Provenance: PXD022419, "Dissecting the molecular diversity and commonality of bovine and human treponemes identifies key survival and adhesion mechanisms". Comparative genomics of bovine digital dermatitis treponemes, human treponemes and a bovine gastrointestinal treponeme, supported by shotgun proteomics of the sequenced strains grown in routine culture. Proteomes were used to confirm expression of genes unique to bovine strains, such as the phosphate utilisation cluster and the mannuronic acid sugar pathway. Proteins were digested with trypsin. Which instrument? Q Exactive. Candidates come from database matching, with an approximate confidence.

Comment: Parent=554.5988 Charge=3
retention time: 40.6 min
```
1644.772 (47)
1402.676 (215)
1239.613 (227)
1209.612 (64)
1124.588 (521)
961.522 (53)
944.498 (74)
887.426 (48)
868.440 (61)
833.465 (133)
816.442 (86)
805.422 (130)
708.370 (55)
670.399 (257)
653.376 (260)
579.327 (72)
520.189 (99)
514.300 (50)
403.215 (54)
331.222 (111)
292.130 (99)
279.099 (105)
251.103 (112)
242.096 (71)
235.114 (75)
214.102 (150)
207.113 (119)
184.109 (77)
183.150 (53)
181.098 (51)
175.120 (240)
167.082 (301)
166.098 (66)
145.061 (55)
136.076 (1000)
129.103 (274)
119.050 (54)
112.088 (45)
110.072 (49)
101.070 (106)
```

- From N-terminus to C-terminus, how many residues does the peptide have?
  12 residues long.

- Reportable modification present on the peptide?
  No reportable modification.

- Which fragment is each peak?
  * 175.120 = y1 +R
* 331.222 = y2 +R
* 670.399 = y5 +PIE
* 833.465 = y6 +Y
* 961.522 = y7 +Q
* 1124.588 = y8 +Y
* 1239.613 = y9 +D
* 1402.676 = y10 +Y
* 653.376 = y5-NH3
* 816.442 = y6-NH3
* 944.498 = y7-NH3
* 242.096 = b2-H2O
* 520.189 = b4-H2O
* 101.070 = a1
* 251.103 = internal-YD-CO
* 279.099 = internal-YD
* 292.130 = internal-YQ
* 112.088 = R-NH3 immonium
* 136.076 = Y immonium

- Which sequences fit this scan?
  QMYDYQYPIERR (prob. 0.99)